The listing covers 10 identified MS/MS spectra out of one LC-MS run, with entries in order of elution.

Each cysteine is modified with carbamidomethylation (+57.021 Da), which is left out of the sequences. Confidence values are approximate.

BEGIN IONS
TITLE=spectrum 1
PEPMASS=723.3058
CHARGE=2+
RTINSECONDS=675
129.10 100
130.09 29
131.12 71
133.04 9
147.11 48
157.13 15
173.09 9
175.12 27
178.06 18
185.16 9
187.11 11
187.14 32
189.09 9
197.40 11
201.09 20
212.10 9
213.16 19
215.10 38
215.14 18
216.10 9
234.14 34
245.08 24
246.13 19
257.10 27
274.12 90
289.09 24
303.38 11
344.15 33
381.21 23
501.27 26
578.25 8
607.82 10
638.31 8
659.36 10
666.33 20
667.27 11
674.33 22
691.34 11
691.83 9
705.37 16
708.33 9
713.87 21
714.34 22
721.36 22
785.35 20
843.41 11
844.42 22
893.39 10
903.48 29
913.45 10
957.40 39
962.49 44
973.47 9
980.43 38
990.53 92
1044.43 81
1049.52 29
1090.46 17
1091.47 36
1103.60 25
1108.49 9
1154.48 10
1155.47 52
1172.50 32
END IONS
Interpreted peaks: 147.11 is y1, 234.14 is y2, 381.21 is y3, 638.31 is y5, 785.35 is y6, 957.40 is y8, 1044.43 is y9, 1172.50 is y10, 274.12 is b2, 129.10 is y1-H2O, 130.09 is y1-NH3, 721.36 is y6-CH4SO, 893.39 is y8-CH4SO, 980.43 is y9-CH4SO, 1108.49 is y10-CH4SO, 1154.48 is y10-H2O, 1155.47 is y10-NH3, 246.13 is a2, 133.04 is C(cam) immonium
Possible peptides:
1) LCQSGDM[+15.9949]EQFSK 99%
Precursor error: +0.5 ppm | Matched intensity: 41% | Backbone bonds with an ion: 8 of 11

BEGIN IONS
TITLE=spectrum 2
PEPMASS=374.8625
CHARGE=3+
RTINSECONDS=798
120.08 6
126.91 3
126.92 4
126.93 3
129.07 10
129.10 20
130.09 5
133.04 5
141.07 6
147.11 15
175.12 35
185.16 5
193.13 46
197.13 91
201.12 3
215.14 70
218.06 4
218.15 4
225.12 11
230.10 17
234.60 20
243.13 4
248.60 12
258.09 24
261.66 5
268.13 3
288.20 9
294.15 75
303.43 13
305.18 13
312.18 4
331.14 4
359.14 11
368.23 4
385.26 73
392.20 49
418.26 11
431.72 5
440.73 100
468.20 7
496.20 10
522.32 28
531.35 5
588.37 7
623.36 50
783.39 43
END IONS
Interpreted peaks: 175.12 is y1, 288.20 is y2, 385.26 is y3, 193.13 is y3++, 522.32 is y4, 261.66 is y4++, 623.36 is y5, 312.18 is y5++, 783.39 is y6, 392.20 is y6++, 440.73 is y7++, 294.15 is y7+++, 243.13 is b2, 368.23 is y3-NH3, 431.72 is y7-H2O++, 225.12 is b2-H2O, 215.14 is a2, 230.10 is PC-CO internal, 258.09 is PC internal, 359.14 is PCT internal, 496.20 is PCTH internal, 133.04 is C(cam) immonium
Possible peptides:
1) ELPCTHPIR 99%
Precursor error: +0.5 ppm | Matched intensity: 71% | Backbone bonds with an ion: 7 of 8

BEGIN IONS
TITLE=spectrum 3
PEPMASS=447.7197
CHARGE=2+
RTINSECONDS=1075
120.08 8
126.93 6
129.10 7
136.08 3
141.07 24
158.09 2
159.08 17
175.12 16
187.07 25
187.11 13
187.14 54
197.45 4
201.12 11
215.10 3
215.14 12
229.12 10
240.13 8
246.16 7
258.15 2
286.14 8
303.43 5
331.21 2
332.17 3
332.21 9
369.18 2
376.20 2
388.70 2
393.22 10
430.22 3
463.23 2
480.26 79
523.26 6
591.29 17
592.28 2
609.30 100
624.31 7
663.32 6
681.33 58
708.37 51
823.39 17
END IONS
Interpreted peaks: 175.12 is y1, 246.16 is y2, 393.22 is y3, 480.26 is y4, 609.30 is y5, 708.37 is y6, 823.39 is y7, 187.07 is b2, 286.14 is b3, 158.09 is y1-NH3, 376.20 is y3-NH3, 463.23 is y4-NH3, 591.29 is y5-H2O, 592.28 is y5-NH3, 159.08 is a2, 258.15 is a3, 187.11 is DV-CO internal, 201.12 is VE-CO internal, 215.10 is DV internal, 229.12 is VE internal, 120.08 is F immonium
Possible peptides:
1) ADVESFAR 99%
Precursor error: +0.6 ppm | Matched intensity: 65% | Backbone bonds with an ion: 7 of 7

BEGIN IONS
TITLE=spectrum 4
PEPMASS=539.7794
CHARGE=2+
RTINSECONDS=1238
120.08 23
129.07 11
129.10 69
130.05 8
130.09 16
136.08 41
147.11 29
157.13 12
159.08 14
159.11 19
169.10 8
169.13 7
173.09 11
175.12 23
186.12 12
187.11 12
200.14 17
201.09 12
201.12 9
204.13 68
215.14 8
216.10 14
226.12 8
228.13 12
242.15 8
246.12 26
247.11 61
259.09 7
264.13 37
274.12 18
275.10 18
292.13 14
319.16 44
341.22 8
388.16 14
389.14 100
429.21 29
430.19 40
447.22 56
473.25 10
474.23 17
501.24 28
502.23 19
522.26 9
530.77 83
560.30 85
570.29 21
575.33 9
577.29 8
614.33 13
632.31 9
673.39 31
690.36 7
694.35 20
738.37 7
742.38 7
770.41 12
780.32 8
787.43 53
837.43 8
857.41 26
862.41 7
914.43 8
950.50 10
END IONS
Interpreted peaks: 147.11 is y1, 204.13 is y2, 319.16 is y3, 447.22 is y4, 560.30 is y5, 673.39 is y6, 787.43 is y7, 950.50 is y8, 292.13 is b2, 129.10 is y1-H2O, 130.09 is y1-NH3, 186.12 is y2-H2O, 187.11 is y2-NH3, 429.21 is y4-H2O, 430.19 is y4-NH3, 770.41 is y7-NH3, 274.12 is b2-H2O, 275.10 is b2-NH3, 388.16 is b3-H2O, 389.14 is b3-NH3, 501.24 is b4-H2O, 502.23 is b4-NH3, 614.33 is b5-H2O, 742.38 is b6-H2O, 857.41 is b7-H2O, 914.43 is b8-H2O, 264.13 is a2, 530.77 is precursor-H2O++, 200.14 is NL-CO internal, 228.13 is NL internal, 242.15 is IQ internal, 341.22 is NLI internal, 136.08 is Y immonium
Possible peptides:
1) QYNLIQDGK 99%
Precursor error: -1.1 ppm | Matched intensity: 71% | Backbone bonds with an ion: 8 of 8

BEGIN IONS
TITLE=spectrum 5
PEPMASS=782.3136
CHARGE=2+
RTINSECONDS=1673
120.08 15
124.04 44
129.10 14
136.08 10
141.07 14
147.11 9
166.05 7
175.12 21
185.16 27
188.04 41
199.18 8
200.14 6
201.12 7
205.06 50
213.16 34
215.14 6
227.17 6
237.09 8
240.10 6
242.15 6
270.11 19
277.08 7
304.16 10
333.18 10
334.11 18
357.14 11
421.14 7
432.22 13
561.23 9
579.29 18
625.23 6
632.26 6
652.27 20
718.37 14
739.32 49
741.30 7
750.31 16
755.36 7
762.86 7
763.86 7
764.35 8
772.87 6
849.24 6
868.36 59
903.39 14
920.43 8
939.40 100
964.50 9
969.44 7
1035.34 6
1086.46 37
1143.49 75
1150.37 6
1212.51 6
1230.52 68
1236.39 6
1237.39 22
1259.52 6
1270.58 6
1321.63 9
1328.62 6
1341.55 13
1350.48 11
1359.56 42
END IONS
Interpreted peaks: 175.12 is y1, 304.16 is y2, 432.22 is y3, 579.29 is y4, 739.32 is y5, 868.36 is y6, 939.40 is y7, 1086.46 is y8, 1143.49 is y9, 1230.52 is y10, 1359.56 is y11, 205.06 is b2, 334.11 is b3, 421.14 is b4, 625.23 is b6, 1212.51 is y10-H2O, 1341.55 is y11-H2O, 141.07 is b2-CH4SO, 270.11 is b3-CH4SO, 357.14 is b4-CH4SO, 561.23 is b6-CH4SO, 632.26 is b7-CH4SO, 750.31 is precursor-CH4SO++, 277.08 is M[+15.9949]E internal, 120.08 is F immonium
Possible peptides:
1) GM[+15.9949]ESGFAECFQER 99%
Precursor error: -0.2 ppm | Matched intensity: 61% | Backbone bonds with an ion: 11 of 12

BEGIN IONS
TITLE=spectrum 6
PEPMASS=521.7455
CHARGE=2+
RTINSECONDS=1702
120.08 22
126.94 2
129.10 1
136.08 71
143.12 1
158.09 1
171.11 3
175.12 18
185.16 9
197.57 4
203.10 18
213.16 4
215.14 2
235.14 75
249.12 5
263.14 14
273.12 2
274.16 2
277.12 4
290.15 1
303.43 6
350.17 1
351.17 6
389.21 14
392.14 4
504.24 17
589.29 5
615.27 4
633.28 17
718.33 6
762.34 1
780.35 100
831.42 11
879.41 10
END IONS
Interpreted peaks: 175.12 is y1, 290.15 is y2, 389.21 is y3, 504.24 is y4, 633.28 is y5, 780.35 is y6, 879.41 is y7, 263.14 is b2, 158.09 is y1-NH3, 273.12 is y2-NH3, 615.27 is y5-H2O, 762.34 is y6-H2O, 235.14 is a2, 249.12 is FE-CO internal, 277.12 is FE internal, 392.14 is FED internal, 120.08 is F immonium, 136.08 is Y immonium
Possible peptides:
1) YVFEDVDR 99%
Precursor error: -0.3 ppm | Matched intensity: 82% | Backbone bonds with an ion: 7 of 7

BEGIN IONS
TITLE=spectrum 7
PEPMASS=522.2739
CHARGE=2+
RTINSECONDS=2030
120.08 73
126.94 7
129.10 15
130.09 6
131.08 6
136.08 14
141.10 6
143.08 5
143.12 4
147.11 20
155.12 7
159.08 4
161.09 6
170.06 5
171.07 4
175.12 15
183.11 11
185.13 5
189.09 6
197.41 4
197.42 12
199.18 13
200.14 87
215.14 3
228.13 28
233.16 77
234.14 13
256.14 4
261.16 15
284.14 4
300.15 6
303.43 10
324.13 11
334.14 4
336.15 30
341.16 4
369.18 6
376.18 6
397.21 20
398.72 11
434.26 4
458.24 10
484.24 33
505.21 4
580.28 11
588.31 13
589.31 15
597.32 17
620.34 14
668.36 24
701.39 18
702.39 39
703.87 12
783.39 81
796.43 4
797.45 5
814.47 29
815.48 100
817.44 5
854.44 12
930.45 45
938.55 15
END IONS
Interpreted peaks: 147.11 is y1, 234.14 is y2, 397.21 is y3, 484.24 is y4, 597.32 is y5, 668.36 is y6, 783.39 is y7, 261.16 is b2, 376.18 is b3, 129.10 is y1-H2O, 130.09 is y1-NH3, 233.16 is a2, 300.15 is IDA internal, 120.08 is F immonium, 136.08 is Y immonium
Possible peptides:
1) FIDALSYSK 98%
Precursor error: -0.3 ppm | Matched intensity: 38% | Backbone bonds with an ion: 7 of 8

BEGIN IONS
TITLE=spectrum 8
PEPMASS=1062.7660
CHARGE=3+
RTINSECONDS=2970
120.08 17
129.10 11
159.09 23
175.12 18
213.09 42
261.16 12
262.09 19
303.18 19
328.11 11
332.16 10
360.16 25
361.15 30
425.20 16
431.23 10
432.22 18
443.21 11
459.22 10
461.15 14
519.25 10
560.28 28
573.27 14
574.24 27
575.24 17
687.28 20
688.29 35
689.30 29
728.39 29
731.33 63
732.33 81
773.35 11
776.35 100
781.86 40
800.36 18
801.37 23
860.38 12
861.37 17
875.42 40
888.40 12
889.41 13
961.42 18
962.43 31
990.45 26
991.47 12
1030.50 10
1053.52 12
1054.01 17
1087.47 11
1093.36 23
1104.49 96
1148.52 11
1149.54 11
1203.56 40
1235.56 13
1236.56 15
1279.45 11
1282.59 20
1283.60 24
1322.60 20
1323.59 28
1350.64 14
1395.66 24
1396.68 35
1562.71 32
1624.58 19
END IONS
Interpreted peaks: 175.12 is y1, 303.18 is y2, 432.22 is y3, 560.28 is y4, 776.35 is y6, 875.42 is y7, 990.45 is y8, 1104.49 is y9, 1203.56 is y10, 1350.64 is y11, 1562.71 is y13, 781.86 is y13++, 262.09 is b2, 361.15 is b3, 1279.45 is b12, 1624.58 is b15, 1087.47 is y9-NH3, 213.09 is DP internal, 328.11 is DPD internal, 360.16 is PDF internal, 459.22 is PDFV internal, 573.27 is PDFVN internal, 120.08 is F immonium, 159.09 is W immonium
Possible peptides:
1) M[+15.9949]NVGSAGDDDDWETDPDFVNDVSEQEQR 99%
Precursor error: +3.8 ppm | Matched intensity: 46% | Backbone bonds with an ion: 14 of 27

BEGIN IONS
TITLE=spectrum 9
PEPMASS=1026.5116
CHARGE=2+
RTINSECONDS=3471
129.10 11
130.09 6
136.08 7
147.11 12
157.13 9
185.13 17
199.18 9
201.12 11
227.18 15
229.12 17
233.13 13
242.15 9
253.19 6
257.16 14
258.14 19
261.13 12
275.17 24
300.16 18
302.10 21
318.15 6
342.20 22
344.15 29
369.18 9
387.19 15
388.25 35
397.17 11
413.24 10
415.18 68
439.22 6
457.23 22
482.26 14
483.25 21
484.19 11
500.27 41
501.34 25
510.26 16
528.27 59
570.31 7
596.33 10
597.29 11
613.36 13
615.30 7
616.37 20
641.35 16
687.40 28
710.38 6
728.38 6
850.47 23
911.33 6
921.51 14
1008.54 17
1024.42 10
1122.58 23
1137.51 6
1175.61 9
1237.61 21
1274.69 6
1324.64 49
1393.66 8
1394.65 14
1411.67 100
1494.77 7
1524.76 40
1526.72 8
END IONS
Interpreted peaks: 147.11 is y1, 275.17 is y2, 388.25 is y3, 501.34 is y4, 616.37 is y5, 687.40 is y6, 850.47 is y7, 921.51 is y8, 1008.54 is y9, 1122.58 is y10, 1237.61 is y11, 1324.64 is y12, 1411.67 is y13, 1524.76 is y14, 185.13 is b2, 300.16 is b3, 415.18 is b4, 528.27 is b5, 641.35 is b6, 728.38 is b7, 129.10 is y1-H2O, 130.09 is y1-NH3, 257.16 is y2-H2O, 258.14 is y2-NH3, 1393.66 is y13-H2O, 1394.65 is y13-NH3, 397.17 is b4-H2O, 510.26 is b5-H2O, 710.38 is b7-H2O, 157.13 is a2, 387.19 is a4, 500.27 is a5, 199.18 is LL-CO internal, 201.12 is LS internal, 227.18 is LL internal, 229.12 is DL internal, 242.15 is IQ internal, 302.10 is ADD internal, 342.20 is DLL internal, 344.15 is DDL internal, 413.24 is ADII internal, 457.23 is DDLL internal, 136.08 is Y immonium
Possible peptides:
1) LADDLLSSDNSAYADIIQK 99%
Precursor error: +1.3 ppm | Matched intensity: 83% | Backbone bonds with an ion: 17 of 18

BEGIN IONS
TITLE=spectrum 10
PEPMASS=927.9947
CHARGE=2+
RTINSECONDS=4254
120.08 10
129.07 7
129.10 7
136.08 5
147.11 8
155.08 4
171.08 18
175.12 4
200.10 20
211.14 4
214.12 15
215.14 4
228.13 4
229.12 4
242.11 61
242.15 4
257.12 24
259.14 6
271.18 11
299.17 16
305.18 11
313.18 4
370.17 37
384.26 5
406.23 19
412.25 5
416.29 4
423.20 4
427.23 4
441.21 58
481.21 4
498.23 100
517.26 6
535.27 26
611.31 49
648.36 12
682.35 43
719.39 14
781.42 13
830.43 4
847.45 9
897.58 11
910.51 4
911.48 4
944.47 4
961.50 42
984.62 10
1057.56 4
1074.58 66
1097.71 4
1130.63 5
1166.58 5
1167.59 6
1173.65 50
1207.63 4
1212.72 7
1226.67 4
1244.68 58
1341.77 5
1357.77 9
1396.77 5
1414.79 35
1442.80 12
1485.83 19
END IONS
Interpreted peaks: 147.11 is y1, 305.18 is y3, 406.23 is y4, 535.27 is y5, 648.36 is y6, 719.39 is y7, 847.45 is y8, 961.50 is y9, 1074.58 is y10, 1173.65 is y11, 1244.68 is y12, 1357.77 is y13, 1414.79 is y14, 1485.83 is y15, 171.08 is b2, 242.11 is b3, 370.17 is b4, 441.21 is b5, 498.23 is b6, 611.31 is b7, 682.35 is b8, 781.42 is b9, 1207.63 is b13, 129.10 is y1-H2O, 517.26 is y5-H2O, 830.43 is y8-NH3, 944.47 is y9-NH3, 1057.56 is y10-NH3, 1226.67 is y12-H2O, 1396.77 is y14-H2O, 423.20 is b5-H2O, 481.21 is b6-NH3, 214.12 is a3, 129.07 is GA internal, 200.10 is AQ internal, 228.13 is LN internal, 242.15 is AGL internal, 257.12 is GAQ internal, 313.18 is QAI internal, 427.23 is LNQA internal
Possible peptides:
1) [+42.0106]-AGAQAGLAVLNQAIETGTK 90%
Precursor error: -5.3 ppm | Matched intensity: 85% | Backbone bonds with an ion: 16 of 18

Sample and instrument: Enzyme used for proteolysis: trypsin. The method of fragmentation was HCD.